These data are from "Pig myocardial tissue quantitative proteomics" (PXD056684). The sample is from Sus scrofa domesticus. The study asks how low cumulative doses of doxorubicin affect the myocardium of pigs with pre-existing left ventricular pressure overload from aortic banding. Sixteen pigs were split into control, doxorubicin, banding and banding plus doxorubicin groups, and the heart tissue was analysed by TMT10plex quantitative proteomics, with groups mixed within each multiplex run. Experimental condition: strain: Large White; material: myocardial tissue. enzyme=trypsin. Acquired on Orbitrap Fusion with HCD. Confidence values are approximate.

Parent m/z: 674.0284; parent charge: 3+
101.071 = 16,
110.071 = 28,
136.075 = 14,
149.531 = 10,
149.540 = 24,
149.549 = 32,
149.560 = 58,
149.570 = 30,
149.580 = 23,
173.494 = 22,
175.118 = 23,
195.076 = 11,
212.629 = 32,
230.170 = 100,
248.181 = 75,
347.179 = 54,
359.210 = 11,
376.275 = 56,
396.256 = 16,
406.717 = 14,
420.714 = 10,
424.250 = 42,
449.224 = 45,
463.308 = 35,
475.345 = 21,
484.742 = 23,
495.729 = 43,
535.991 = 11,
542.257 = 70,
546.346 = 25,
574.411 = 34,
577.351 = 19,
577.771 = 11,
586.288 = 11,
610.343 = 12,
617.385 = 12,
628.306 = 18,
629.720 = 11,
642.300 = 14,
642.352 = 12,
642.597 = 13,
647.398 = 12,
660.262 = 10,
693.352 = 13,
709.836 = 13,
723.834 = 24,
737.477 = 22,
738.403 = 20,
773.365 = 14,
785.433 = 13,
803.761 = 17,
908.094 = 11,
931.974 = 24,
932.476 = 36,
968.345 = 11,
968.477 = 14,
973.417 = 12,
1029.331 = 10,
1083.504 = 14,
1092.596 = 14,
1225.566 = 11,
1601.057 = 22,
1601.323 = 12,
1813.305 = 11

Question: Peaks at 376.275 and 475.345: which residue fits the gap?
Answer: For a gap of 99.070, the match is valine (V), with residue mass 99.068.

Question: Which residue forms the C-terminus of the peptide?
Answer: It is lysine (K).

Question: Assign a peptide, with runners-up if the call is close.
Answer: (tmt)-EAC(cam)REDVGHYVVK(tmt) (confidence 99%)

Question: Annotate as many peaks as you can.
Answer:
  110.071 imm H
  136.075 imm Y
  230.170 whole tag
  359.210 b1
  376.275 y1
  475.345 y2
  495.729 b6++
  574.411 y3
  642.300 b9++
  723.834 b10++
  737.477 y4
  773.365 b11++
  973.417 b6-NH3

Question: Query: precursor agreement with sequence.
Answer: Taking 674.0277 as the calculated m/z, the error equals +1.0 ppm.

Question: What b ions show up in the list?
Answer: b1, b6, b9, b10 and b11.